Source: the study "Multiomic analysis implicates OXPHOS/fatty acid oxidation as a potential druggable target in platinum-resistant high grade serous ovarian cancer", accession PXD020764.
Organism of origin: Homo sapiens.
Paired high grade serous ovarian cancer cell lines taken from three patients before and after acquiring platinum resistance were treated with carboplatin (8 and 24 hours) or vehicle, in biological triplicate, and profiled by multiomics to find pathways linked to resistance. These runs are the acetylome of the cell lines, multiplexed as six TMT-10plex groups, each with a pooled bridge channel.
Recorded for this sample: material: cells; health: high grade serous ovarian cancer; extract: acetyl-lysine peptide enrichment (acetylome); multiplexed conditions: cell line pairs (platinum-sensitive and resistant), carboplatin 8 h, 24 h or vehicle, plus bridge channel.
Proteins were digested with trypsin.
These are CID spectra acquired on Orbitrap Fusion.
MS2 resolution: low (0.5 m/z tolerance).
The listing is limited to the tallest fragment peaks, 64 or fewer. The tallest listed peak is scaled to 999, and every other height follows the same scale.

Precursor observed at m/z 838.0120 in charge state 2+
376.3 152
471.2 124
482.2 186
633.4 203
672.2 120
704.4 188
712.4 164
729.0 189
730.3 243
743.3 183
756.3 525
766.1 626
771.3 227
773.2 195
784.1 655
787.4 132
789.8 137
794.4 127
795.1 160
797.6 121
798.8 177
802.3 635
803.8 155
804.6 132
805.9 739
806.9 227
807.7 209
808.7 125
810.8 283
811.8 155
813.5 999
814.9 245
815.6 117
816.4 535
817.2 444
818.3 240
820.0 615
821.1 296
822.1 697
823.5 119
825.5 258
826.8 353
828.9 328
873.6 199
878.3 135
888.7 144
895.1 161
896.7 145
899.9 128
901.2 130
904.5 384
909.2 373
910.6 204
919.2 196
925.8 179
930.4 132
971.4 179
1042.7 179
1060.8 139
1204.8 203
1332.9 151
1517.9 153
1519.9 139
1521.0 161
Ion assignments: 376.3 [y1 +K[+229.1629]]; 633.4 [y3 +SK[+42.0106]]; 704.4 [y4 +A]; 904.5 [y6 +SL]; 1060.8 [y8 +GV]; 1204.8 [y10 +GS]; 1332.9 [y11 +Q]; 471.2 [b2 +[+229.1629]-LQ]; 672.2 [b5 +GSG]; 771.3 [b6 +V]; 971.4 [b8 +SL]; 1042.7 [b9 or y8-H2O]; 828.9 [precursor-H2O^2]
Call: [+229.1629]-LQGSGVSLASK[+42.0106]K[+229.1629] 90%
Molecular formula: C68[13C]8H133N17[15N]2O22 | Theoretical neutral mass: 1674.0082 Da | Mass error: +0.8 ppm | Matched intensity: 16% | Bond coverage: 8 of 11 | Source protein: Neuroblast differentiation-associated protein AHNAK (AHNAK, Q09666) | Residues: 5848-5859 | Protein's organism: Homo sapiens | Observed mass: 1674.009 Da